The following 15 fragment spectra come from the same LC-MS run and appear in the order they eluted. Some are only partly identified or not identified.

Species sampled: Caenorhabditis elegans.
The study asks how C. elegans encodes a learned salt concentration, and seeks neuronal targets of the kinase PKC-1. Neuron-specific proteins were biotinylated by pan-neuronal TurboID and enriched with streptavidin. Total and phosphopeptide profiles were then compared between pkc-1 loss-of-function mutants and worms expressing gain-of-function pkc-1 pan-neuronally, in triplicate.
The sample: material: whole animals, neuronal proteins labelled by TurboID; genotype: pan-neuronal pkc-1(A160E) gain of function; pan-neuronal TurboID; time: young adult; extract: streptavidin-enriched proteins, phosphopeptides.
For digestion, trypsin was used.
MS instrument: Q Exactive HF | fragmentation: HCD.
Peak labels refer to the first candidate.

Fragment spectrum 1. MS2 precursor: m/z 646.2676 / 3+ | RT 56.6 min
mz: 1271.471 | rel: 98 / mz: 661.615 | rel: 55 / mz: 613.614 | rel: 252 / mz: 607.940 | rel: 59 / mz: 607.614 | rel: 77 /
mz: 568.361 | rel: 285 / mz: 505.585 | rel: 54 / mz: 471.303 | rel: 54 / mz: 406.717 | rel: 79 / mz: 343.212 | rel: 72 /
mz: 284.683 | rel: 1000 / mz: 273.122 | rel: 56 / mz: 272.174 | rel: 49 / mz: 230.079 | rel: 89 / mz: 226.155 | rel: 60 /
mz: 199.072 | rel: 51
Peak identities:
ion	m/z
y2	272.17
y3	343.21
y4	471.30
y5	568.36
y5++	284.68
y7++	406.72
b12-H3PO4	1271.47
precursor-H3PO4+++	613.61
internal-PK	226.16
Best candidate: SGTHTESES(+79.97)EEDPKAPR
Conf.: 0.20
Next best: SGTHTES(+79.97)ESEEDPKAPR (prob. 0.20); S(+79.97)GTHTESESEEDPKAPR (prob. 0.20); SGTHT(+79.97)ESESEEDPKAPR (prob. 0.10); something unlisted (prob. 0.30)
The fragments leave the site open.

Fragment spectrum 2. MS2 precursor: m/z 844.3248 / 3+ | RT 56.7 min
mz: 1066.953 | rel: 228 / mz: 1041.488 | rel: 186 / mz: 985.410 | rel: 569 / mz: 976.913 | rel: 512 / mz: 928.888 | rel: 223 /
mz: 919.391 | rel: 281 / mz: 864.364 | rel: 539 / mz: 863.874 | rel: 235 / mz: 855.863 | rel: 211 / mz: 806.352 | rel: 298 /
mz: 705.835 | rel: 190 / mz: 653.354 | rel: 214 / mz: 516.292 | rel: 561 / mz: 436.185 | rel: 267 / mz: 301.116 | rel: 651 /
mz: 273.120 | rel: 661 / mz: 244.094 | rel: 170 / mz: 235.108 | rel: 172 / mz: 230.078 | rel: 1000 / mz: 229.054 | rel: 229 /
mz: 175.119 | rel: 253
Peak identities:
ion	m/z
y1	175.12
y5	516.29
y6	653.35
b3	230.08
b4	301.12
y15-H3PO4++	806.35
y16-H3PO4++	863.87
y18-H3PO4++	985.41
y19-H3PO4++	1066.95
a4	273.12
internal-AY	235.11
internal-NE	244.09
Best candidate: GGDAYNEDS(+79.97)DEEQHGGHHGQGVR
Conf.: 0.90
Precursor error: -0.2 ppm
Share of listed intensity explained: 66%
Backbone bonds with an ion: 5 of 22

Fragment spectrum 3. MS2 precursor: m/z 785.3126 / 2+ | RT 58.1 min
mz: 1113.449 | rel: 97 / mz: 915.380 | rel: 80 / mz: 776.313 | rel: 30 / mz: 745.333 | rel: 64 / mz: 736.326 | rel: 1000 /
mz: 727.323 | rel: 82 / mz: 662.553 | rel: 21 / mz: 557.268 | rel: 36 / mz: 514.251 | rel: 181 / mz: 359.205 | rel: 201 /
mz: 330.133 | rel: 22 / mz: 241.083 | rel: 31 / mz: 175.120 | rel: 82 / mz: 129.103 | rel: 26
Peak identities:
ion	m/z
y1	175.12
y3	359.21
b3	330.13
b9	915.38
y5-H3PO4	557.27
y10-H3PO4++	514.25
b2-H2O	241.08
b11-H3PO4	1113.45
precursor-H3PO4++	736.33
precursor-H2O++	776.31
Best candidate: (+42.01)-SEADAGARDES(+79.97)PSR
Conf.: 0.90
Precursor error: +0.2 ppm
Share of listed intensity explained: 90%
Backbone bonds with an ion: 4 of 13

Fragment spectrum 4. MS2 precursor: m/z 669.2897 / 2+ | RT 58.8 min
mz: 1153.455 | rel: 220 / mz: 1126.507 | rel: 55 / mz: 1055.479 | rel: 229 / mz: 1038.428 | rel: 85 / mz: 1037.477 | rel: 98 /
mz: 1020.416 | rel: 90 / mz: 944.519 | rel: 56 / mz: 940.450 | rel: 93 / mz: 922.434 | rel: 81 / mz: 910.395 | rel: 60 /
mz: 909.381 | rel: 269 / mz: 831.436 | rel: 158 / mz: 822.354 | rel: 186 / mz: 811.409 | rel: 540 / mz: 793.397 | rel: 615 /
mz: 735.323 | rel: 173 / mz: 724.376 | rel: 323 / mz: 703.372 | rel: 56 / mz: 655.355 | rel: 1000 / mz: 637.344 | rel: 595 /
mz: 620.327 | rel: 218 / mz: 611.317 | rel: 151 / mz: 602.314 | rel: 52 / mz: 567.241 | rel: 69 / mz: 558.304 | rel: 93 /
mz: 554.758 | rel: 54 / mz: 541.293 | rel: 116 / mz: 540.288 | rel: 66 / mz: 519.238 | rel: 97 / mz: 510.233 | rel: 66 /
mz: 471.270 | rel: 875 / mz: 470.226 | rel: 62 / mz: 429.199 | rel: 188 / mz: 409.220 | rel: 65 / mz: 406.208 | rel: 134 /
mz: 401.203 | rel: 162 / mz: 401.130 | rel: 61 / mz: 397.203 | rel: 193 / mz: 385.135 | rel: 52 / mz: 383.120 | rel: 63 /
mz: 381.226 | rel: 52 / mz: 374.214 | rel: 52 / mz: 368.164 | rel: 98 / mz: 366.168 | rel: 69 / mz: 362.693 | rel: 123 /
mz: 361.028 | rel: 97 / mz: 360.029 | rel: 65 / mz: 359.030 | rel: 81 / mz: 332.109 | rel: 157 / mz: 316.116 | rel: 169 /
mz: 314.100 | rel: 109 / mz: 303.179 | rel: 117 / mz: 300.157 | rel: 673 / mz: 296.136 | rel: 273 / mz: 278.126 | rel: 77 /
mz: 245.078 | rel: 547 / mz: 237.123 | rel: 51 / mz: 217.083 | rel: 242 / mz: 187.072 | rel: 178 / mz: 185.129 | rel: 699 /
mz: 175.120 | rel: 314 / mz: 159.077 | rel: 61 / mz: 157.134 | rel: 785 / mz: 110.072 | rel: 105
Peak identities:
ion	m/z
y1	175.12
y2	303.18
y3	374.21
y4	471.27
y6	735.32
y6++	368.16
y7	822.35
y8	909.38
y9	1038.43
y10	1153.46
b2	185.13
b3	300.16
b4	429.20
y5-H3PO4	540.29
y6-H3PO4	637.34
y7-H3PO4	724.38
y7-H3PO4++	362.69
y8-H3PO4	811.41
y8-H3PO4++	406.21
y9-H3PO4	940.45
y9-H2O	1020.42
y10-H3PO4	1055.48
y11-H3PO4	1126.51
a2	157.13
a4	401.20
internal-AD-CO	159.08
internal-AD	187.07
internal-ES	217.08
internal-DE	245.08
internal-DES-H2O	314.10
internal-ADE	316.12
internal-DES	332.11
Best candidate: LADESSPS(+79.97)PAQR
Conf.: 0.80
Next best: LADESS(+79.97)PSPAQR (prob. 0.15)
The fragments leave the site open.

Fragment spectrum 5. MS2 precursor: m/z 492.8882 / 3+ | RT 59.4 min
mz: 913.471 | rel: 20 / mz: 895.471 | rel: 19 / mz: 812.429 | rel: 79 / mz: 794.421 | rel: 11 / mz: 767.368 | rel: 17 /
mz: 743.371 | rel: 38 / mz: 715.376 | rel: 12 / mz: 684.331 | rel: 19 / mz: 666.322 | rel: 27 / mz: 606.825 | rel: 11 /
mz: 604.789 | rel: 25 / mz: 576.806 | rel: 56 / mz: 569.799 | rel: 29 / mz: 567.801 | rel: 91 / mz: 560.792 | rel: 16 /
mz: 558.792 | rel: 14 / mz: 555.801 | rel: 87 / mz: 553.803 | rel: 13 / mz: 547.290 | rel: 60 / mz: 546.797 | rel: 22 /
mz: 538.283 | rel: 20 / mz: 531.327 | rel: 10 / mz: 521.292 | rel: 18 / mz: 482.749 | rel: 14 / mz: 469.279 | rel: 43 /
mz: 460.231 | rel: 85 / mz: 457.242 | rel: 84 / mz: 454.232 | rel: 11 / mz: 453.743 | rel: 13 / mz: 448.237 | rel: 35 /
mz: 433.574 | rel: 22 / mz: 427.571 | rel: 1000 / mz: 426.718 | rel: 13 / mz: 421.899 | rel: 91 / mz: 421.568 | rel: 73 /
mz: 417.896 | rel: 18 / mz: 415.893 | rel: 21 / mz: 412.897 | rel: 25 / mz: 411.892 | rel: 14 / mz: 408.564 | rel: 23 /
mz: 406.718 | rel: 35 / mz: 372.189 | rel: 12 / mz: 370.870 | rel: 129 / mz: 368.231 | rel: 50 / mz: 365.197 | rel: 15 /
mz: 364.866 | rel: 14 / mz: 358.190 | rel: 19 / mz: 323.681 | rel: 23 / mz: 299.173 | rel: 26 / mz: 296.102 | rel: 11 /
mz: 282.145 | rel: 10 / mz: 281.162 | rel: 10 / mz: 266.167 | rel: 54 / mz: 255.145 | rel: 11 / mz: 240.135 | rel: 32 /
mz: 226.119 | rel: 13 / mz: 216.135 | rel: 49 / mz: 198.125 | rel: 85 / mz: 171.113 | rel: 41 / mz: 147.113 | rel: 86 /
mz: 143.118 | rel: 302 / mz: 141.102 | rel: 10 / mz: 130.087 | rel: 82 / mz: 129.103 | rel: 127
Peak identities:
ion	m/z
y1	147.11
y4	531.33
y4++	266.17
y5++	323.68
b2	171.11
y1-H2O	129.10
y1-NH3	130.09
y6-H3PO4	715.38
y6-H3PO4++	358.19
y7-H3PO4	812.43
y7-H3PO4++	406.72
y8-H3PO4	913.47
y8-H3PO4++	457.24
y9-H3PO4++	521.29
y10-H3PO4++	604.79
b3-H3PO4	240.14
b4-H3PO4	368.23
b5-H3PO4	469.28
a2	143.12
precursor-H3PO4+++	460.23
Best candidate: GIS(+79.97)KTPS(+79.97)DRVEK
Conf.: 0.99
Precursor error: +0.4 ppm
Share of listed intensity explained: 35%
Backbone bonds with an ion: 4 of 11

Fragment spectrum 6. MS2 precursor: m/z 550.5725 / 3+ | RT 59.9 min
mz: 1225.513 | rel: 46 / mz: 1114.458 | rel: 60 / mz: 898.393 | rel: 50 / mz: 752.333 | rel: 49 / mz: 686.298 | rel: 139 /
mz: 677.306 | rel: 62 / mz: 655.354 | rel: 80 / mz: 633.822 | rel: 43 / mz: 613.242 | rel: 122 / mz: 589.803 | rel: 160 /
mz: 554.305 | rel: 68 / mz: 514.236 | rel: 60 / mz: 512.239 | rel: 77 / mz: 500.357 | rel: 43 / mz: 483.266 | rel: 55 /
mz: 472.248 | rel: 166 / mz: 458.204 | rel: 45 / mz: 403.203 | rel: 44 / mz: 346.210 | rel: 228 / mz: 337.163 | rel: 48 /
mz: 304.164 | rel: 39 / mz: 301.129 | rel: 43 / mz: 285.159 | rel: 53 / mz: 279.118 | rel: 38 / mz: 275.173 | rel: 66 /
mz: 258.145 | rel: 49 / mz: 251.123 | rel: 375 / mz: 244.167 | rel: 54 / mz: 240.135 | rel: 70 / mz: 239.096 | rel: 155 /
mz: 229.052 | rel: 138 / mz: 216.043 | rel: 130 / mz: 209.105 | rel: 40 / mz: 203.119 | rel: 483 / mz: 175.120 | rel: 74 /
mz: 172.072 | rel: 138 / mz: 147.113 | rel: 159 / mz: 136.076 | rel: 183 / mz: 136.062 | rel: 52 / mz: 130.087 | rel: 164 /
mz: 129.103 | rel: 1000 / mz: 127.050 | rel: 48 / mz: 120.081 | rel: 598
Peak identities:
ion	m/z
y1	147.11
y3	275.17
y4	346.21
y5	483.27
y6	554.31
y7	655.35
y8	898.39
y10	1114.46
y12++	686.30
b2	279.12
b6	752.33
y1-H2O	129.10
y1-NH3	130.09
y3-NH3	258.15
y11-H2O++	613.24
y12-H2O++	677.31
a2	251.12
internal-AH	209.11
internal-AHAG	337.16
imm(F)	120.08
imm(Y)	136.08
imm(Y(ph))	216.04
Best candidate: FMKEDTY(+79.97)TAHAGAK
Conf.: 0.98
Precursor error: +0.0 ppm
Share of listed intensity explained: 65%
Backbone bonds with an ion: 9 of 13

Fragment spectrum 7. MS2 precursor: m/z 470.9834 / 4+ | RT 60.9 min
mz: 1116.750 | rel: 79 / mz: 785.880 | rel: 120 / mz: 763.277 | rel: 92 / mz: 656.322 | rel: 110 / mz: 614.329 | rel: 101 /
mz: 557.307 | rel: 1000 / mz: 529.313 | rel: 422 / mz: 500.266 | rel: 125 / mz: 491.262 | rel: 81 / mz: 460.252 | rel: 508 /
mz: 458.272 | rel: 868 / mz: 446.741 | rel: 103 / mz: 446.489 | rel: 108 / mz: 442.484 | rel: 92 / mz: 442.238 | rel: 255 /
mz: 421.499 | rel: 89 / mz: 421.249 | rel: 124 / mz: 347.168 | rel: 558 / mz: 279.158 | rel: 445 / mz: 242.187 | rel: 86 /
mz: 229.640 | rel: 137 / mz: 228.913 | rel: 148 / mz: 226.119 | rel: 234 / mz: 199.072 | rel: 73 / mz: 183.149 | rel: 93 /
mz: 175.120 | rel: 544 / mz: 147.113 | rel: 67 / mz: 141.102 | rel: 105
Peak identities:
ion	m/z
y1	175.12
y3	347.17
y4	460.25
y5	557.31
y5++	279.16
y9++	500.27
b2	242.19
y4-H2O	442.24
y9-H2O++	491.26
b6-H3PO4	656.32
precursor-H3PO4++++	446.49
precursor-H3PO4++++ M+1	446.74
Best candidate: KLSES(+79.97)EKEANKPLGDR
Conf.: 0.45
Next best: KLS(+79.97)ESEKEANKPLGDR (prob. 0.40)
The fragments leave the site open.

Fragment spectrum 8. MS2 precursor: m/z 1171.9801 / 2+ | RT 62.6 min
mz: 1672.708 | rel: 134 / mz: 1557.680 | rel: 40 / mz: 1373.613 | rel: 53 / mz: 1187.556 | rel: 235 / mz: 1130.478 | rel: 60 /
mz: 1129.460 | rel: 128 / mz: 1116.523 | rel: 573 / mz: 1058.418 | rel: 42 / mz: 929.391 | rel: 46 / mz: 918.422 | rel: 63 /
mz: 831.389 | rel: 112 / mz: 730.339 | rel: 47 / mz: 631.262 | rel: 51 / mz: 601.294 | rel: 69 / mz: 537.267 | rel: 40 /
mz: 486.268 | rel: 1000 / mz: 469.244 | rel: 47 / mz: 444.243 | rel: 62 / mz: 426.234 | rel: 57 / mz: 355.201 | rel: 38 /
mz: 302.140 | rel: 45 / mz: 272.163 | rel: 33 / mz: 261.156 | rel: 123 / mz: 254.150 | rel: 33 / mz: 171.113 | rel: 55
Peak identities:
ion	m/z
y2	261.16
y4	486.27
y5	601.29
y6	730.34
y7	831.39
y8	918.42
y10	1116.52
y11	1187.56
y13	1373.61
b2	171.11
b3	272.16
b5	444.24
y4-NH3	469.24
y15-H3PO4	1557.68
y16-H3PO4	1672.71
b3-H2O	254.15
b4-H2O	355.20
b5-H2O	426.23
b10-H3PO4	929.39
b11-H3PO4	1058.42
b12-H3PO4	1129.46
internal-PTSTED	631.26
Best candidate: VATTAEDS(+79.97)DGEAPTSTEDPQNK
Conf.: 0.98
Precursor error: +0.9 ppm
Share of listed intensity explained: 95%
Backbone bonds with an ion: 12 of 21

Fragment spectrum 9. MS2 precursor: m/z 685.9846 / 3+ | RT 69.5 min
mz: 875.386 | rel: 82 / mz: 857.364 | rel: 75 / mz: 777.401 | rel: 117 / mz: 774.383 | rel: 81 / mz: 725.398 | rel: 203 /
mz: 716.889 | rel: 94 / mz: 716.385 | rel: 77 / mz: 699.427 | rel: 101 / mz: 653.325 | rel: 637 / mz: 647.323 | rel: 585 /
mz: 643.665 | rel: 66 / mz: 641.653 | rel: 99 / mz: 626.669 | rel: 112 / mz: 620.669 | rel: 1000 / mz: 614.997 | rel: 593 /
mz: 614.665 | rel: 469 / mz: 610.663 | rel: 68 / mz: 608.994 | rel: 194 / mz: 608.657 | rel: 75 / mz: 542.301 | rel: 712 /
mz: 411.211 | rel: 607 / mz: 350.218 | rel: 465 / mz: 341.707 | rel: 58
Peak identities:
ion	m/z
y6	699.43
y6++	350.22
y10++	542.30
y14++	774.38
y6-NH3++	341.71
y14-H3PO4++	725.40
b4-H3PO4	411.21
b8-H3PO4	875.39
precursor-H3PO4+++	653.33
Best candidate: RGQS(+79.97)PISS(+79.97)PASEPSAIRR
Conf.: 0.55
Next best: something unlisted (prob. 0.45)

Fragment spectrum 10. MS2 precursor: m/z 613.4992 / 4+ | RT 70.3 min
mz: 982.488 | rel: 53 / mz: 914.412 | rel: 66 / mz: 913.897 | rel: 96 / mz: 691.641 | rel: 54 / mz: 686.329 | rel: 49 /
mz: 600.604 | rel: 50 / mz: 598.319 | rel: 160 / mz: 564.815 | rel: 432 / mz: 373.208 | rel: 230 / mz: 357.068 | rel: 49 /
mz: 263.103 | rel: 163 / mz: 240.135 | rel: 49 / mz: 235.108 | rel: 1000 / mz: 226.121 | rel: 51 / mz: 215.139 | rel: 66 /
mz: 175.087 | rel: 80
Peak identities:
ion	m/z
y3	373.21
y5	598.32
b2	263.10
a2	235.11
internal-PQ	226.12
Best candidate: DFEYS(+79.97)DDEEEKEKEPQPEK
Conf.: 0.35
Next best: DFEY(+79.97)SDDEEEKEKEPQPEK (prob. 0.25); something unlisted (prob. 0.40)
The fragments leave the site open.

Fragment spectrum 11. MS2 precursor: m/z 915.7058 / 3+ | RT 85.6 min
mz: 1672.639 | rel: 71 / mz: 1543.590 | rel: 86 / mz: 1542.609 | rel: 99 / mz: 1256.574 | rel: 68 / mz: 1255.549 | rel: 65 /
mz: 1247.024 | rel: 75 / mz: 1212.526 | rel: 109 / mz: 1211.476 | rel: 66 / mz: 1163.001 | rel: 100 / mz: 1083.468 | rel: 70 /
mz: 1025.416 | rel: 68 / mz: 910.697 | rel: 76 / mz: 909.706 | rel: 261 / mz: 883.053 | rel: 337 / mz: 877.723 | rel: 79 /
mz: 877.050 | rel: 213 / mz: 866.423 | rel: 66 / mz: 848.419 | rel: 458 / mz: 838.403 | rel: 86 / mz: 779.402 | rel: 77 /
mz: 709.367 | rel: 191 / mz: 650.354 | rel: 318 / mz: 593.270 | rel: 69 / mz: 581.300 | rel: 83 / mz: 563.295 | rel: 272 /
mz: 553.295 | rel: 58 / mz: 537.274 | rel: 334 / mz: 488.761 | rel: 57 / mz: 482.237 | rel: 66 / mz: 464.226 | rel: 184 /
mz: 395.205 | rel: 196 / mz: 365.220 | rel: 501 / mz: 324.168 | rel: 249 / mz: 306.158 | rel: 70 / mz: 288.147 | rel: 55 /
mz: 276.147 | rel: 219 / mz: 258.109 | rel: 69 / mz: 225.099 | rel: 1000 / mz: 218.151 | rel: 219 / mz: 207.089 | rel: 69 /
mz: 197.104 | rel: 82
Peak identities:
ion	m/z
y2	218.15
y3	365.22
y5	537.27
y6	650.35
y7	779.40
y21++	1211.48
b2	225.10
b3	324.17
b4	395.21
b5	482.24
b6	581.30
b7	709.37
b8	838.40
y8-H3PO4	848.42
y9-H3PO4++	488.76
y10-H2O++	593.27
y19-H3PO4++	1083.47
y23-H3PO4++	1255.55
b2-H2O	207.09
b3-H2O	306.16
b5-H2O	464.23
b6-H2O	563.30
a2	197.10
precursor-H3PO4+++	883.05
precursor-H2O+++	909.71
internal-QE	258.11
Best candidate: HSVASVQEEDDDDDEKS(+79.97)ELGDFAK
Conf.: 0.99
Precursor error: -0.7 ppm
Share of listed intensity explained: 79%
Backbone bonds with an ion: 12 of 23

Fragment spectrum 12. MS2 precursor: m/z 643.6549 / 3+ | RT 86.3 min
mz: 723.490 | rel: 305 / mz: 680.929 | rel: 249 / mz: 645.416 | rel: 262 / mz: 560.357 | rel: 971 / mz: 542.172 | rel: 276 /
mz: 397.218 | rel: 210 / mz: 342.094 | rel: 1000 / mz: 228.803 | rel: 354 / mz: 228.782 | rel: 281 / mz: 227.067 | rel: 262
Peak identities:
ion	m/z
y6	723.49
y10++	560.36
y12++	645.42
y13++	680.93
b2-H3PO4	227.07
b3-H3PO4	342.09
b5-H3PO4	542.17
internal-PGNK	397.22
Best candidate: (+42.01)-S(+79.97)DDEAAVPGNKPIRLPK
Conf.: 0.90
Precursor error: +1.2 ppm
Share of listed intensity explained: 85%
Backbone bonds with an ion: 4 of 16

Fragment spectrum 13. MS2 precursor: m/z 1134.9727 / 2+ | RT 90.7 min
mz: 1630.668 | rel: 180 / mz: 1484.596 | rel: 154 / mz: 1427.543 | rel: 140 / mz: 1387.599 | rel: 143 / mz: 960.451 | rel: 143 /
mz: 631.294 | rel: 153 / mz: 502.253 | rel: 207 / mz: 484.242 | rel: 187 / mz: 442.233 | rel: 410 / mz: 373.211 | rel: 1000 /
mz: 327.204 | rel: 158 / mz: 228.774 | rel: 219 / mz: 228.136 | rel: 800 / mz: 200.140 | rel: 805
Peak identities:
ion	m/z
y3	373.21
y4	502.25
y5	631.29
y8	960.45
y12	1427.54
y13	1484.60
b2	228.14
b3	327.20
b4	442.23
y4-H2O	484.24
y15-H3PO4	1630.67
a2	200.14
Best candidate: NIVDVDEGGNS(+79.97)ESELEEPEK
Conf.: 0.85
Next best: NIVDVDEGGNSES(+79.97)ELEEPEK (prob. 0.10)
The fragments leave the site open.
Precursor error: -0.4 ppm
Share of listed intensity explained: 92%
Backbone bonds with an ion: 9 of 19

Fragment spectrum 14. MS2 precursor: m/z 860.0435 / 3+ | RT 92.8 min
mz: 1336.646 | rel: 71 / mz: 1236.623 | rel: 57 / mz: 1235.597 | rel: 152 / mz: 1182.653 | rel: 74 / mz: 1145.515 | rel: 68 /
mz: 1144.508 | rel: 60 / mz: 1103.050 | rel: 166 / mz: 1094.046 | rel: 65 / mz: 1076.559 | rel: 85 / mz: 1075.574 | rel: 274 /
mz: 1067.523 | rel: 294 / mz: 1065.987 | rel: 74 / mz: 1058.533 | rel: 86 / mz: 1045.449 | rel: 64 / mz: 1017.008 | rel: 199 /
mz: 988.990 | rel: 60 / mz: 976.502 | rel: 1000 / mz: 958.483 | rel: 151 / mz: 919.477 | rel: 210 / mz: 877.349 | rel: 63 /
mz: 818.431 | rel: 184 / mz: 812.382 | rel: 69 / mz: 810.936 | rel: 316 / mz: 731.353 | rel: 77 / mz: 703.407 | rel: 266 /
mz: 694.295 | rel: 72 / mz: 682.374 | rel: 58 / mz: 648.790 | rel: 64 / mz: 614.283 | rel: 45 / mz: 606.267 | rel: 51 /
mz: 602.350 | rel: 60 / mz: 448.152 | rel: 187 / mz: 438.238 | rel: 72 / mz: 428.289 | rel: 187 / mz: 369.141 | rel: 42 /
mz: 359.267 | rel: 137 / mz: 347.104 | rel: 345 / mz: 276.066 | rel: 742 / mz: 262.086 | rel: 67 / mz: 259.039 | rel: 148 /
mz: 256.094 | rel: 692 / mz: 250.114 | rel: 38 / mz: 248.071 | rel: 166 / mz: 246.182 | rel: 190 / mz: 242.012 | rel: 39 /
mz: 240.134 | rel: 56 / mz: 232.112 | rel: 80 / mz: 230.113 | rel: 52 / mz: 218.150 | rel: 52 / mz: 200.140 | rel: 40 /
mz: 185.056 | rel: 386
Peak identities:
ion	m/z
y2	246.18
y3	359.27
y5	602.35
y6	703.41
y7	818.43
y8	919.48
y9	976.50
y10	1075.57
y11	1235.60
y12	1336.65
y19++	1065.99
b2	276.07
b3	347.10
b4	448.15
b8	877.35
y9-H2O	958.48
y10-NH3	1058.53
y19-H3PO4++	1017.01
y20-H3PO4++	1067.52
y21-H3PO4++	1103.05
b10-H3PO4	1045.45
b11-H3PO4	1144.51
a2	248.07
internal-TQ	230.11
internal-TC(+57.02)	262.09
b11-H3PO4 M+1	1145.52
Best candidate: DC(+57.02)ATGTDRVS(+79.97)VTC(+57.02)VGTDTQDIVK
Conf.: 0.95
Precursor error: -0.0 ppm
Share of listed intensity explained: 65%
Backbone bonds with an ion: 14 of 22

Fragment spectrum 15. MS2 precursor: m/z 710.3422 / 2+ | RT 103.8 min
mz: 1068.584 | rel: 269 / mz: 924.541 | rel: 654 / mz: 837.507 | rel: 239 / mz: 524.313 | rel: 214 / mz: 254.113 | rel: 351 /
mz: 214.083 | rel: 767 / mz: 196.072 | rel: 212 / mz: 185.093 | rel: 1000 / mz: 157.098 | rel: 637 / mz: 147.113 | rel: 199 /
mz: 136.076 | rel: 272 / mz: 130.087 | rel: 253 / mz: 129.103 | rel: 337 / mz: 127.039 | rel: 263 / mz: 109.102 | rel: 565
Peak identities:
ion	m/z
y1	147.11
y4	524.31
y7	837.51
y8	924.54
y10	1068.58
b2	185.09
y1-H2O	129.10
y1-NH3	130.09
b3-H3PO4	254.11
a2	157.10
imm(Y)	136.08
Best candidate: SPS(+79.97)SGSLSLTYLK
Conf.: 0.85
Next best: S(+79.97)PSSGSLSLTYLK (prob. 0.10)
The fragments leave the site open.
Precursor error: +0.3 ppm
Share of listed intensity explained: 71%
Backbone bonds with an ion: 6 of 12